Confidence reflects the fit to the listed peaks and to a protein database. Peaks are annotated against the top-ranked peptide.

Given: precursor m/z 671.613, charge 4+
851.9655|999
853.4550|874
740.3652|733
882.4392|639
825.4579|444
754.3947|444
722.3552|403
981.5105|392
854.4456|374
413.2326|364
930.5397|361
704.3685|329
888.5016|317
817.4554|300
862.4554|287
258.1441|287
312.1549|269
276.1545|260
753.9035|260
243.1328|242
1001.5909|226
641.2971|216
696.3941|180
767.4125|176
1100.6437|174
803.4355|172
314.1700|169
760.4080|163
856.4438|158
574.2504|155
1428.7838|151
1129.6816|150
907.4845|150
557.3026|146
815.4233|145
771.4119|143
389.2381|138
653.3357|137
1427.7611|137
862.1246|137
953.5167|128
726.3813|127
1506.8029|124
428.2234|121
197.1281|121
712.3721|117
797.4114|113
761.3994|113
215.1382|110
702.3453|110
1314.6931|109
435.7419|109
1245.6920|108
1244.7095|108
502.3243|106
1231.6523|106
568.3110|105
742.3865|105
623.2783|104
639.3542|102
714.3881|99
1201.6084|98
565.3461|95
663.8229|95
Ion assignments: 276.1545 (y2 +EK), 389.2381 (y3 +I), 502.3243 (y4 +L), 760.4080 (y6 +EE), 888.5016 (y7 +K), 1001.5909 (y8 +I), 1129.6816 (y9 +K), 565.3461 (y9(2+)), 1244.7095 (y10 +D), 696.3941 (y11(2+) +F), 1506.8029 (y12 +D), 753.9035 (y12(2+)), 803.4355 (y13(2+) +V), 851.9655 (y14(2+) +P), 568.3110 (y14(3+)), 862.1246 (y23(3+)), 428.2234 (b4), 653.3357 (b7 +PGA), 740.3652 (b8 +S), 853.4550 (b9 +L), 981.5105 (b10 +Q), 258.1441 (y2-H2O), 742.3865 (y6-H2O), 907.4845 (y15-NH3(2+)), 722.3552 (b8-H2O), 953.5167 (b18-H2O(2+)), 712.3721 (a8), 825.4579 (a9), 197.1281 (internal PV), 215.1382 (internal EL-CO), 243.1328 (internal EL), 312.1549 (internal PVD), 574.2504 (internal PVDFD), 702.3453 (internal PVDFDK), 862.4554 (y23(3+)+i)
Assignment: VN[Deamidated]GRPGASLQPVDFDKIKEELIEK [95%]
PTMs: deamidation on N2; Formula: C119H195N31O39; Intensity explained: 60%; Cleavages seen: 17 of 23; Species: Mytilus edulis; Observed mass: 2682.423 Da; Order not fixed by the main ion series: N2-R4, P5-A7, E23-K24

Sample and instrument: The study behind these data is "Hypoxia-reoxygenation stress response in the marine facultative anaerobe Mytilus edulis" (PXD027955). Sample organism: Mytilus edulis. The proteins had been digested by trypsin. Instrument used: Q Exactive.